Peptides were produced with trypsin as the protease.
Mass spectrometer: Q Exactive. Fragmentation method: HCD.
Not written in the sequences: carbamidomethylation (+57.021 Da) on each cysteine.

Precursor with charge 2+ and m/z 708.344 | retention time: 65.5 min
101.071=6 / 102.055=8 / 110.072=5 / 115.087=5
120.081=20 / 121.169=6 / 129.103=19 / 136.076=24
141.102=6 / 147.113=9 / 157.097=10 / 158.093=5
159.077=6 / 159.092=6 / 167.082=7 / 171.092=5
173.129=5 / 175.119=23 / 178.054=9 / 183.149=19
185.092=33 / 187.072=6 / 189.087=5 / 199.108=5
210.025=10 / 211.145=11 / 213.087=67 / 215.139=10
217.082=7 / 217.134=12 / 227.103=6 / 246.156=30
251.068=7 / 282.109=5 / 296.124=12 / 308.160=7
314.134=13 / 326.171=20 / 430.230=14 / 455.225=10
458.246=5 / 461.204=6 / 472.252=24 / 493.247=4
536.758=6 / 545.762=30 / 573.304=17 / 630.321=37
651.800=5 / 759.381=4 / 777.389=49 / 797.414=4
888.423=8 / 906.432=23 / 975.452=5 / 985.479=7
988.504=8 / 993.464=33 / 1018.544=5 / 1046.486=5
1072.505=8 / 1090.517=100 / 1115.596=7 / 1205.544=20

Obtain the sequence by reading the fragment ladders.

Converting the precursor at m/z 708.344 (2+) to neutral mass gives 1414.673 Da.

y ladder, read from the C-terminal end, beginning with water plus a proton (19.018):
y1 175.119: +156.101 = R
y2 246.156: +71.037 = A
y4 472.252: +226.096 = a gap that may be E + P (this step gives no order)
y5 573.304: +101.052 = T
y6 630.321: +57.017 = G
y7 777.389: +147.068 = F
y8 906.432: +129.043 = E
y9 993.464: +87.032 = S
y10 1090.517: +97.053 = P
y11 1205.544: +115.027 = D
Whole peptide (MH+) minus the last y ion: 210.14 = a gap that may be L/I + P (this step gives no order)

From a start of one proton (1.007), the b ions read from the N-terminal end:
b2 211.145: +210.138 = a gap that may be L/I + P (this step gives no order)
b3 326.171: +115.026 = D

These singly charged ions give only part of the sequence: [210.138 Da]DPSEFGT[226.096 Da]AR.

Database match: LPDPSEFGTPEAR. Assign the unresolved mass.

- LP: calculated 210.137, observed 210.138
- PE: calculated 226.095, observed 226.096
The whole peptide comes to 1414.673 Da, against 1414.673 measured.

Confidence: 99%
Ion assignments:
  175.12 y_1
  246.16 y_2
  472.25 y_4
  573.30 y_5
  630.32 y_6
  777.39 y_7
  906.43 y_8
  993.46 y_9
  1090.52 y_10
  545.76 y_10++
  1205.54 y_11
  651.80 y_12++
  211.15 b_2
  326.17 b_3
  158.09 y_1-NH3
  455.23 y_4-NH3
  759.38 y_7-H2O
  888.42 y_8-H2O
  975.45 y_9-H2O
  1072.51 y_10-H2O
  536.76 y_10-H2O++
  308.16 b_3-H2O
  183.15 a_2
  157.10 int PS-CO
  159.08 int GT
  167.08 int PS-H2O
  185.09 int PS
  189.09 int SE-CO
  199.11 int TP
  213.09 int PD
  217.08 int SE
  227.10 int PE
  296.12 int PSE-H2O
  314.13 int PSE
  461.20 int PSEF
  102.06 E immonium
  120.08 F immonium